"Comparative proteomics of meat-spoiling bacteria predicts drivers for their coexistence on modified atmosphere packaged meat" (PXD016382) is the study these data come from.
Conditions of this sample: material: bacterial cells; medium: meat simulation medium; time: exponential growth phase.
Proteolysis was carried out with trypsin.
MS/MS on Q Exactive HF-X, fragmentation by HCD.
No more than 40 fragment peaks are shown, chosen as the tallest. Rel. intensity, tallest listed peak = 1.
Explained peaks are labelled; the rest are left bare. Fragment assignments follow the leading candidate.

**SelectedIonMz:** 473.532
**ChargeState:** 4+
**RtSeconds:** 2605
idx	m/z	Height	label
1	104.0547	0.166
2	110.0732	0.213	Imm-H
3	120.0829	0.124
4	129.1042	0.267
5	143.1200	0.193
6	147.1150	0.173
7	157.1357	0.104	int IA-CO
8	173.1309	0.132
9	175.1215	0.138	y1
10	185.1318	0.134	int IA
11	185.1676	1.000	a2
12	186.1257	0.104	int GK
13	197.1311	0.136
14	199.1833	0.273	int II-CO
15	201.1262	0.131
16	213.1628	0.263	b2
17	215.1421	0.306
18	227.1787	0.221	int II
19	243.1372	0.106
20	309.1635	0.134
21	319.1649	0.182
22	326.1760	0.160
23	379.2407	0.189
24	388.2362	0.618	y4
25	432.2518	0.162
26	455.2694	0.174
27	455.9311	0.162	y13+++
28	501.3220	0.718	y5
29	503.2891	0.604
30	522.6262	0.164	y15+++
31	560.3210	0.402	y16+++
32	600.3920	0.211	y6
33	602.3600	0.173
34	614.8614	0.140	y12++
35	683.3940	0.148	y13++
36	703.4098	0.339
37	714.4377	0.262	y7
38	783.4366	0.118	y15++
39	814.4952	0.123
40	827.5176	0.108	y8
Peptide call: VIIAEHTDGKLNVIGVGR (prob. 0.99)
Mods: none | Formula: C83H143N25O25 | Matched intensity: 58% | Cleavages seen: 10 of 17 | Measured neutral mass: 1890.099 Da